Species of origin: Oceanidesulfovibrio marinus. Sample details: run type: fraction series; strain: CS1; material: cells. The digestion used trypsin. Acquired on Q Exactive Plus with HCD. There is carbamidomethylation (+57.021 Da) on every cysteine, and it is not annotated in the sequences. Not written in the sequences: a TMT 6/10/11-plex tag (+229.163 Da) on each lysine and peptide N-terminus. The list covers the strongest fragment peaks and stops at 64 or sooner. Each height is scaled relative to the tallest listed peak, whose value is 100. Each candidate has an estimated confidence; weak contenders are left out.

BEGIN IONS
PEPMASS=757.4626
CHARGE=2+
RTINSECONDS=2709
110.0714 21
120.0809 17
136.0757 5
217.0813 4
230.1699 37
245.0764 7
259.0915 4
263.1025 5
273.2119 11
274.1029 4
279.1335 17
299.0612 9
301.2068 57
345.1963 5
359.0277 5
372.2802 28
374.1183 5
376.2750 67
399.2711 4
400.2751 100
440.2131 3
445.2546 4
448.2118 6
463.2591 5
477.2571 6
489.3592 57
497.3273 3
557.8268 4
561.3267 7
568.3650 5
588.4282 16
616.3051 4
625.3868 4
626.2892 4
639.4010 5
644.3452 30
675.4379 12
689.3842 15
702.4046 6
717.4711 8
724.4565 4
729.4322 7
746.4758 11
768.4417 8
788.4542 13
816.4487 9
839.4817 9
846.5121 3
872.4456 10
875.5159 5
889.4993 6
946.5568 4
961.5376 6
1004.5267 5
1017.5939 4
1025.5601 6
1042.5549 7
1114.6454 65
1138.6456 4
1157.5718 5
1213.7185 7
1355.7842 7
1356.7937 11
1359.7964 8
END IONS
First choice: AVPAAEAWLK (confident)
Modifications: only the fixed ones | Elemental formula: C66[13C]8H118N14[15N]2O17 | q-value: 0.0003 | Neutral mass: 1512.911 Da
What each peak is:
b(2) 400.2751
y(1) 376.2750
y(8) 1114.6454
y(2) 489.3592
b(1) 301.2068
intact tag 230.1699
a(2) 372.2802
y(3) 675.4379
y(4) 746.4758
a(1) 273.2119
b(7) 839.4817
b(6) 768.4417
y(9) 1213.7185
b(8) 1025.5601
b(4) 568.3650
b(5) 639.4010
y(5) 875.5159
y(8) 2+ 557.8268
b(9) 1138.6456
y(7) 1017.5939
int PAAEAW 626.2892
y(6) 946.5568
b(3) 497.3273
int PAAEA 440.2131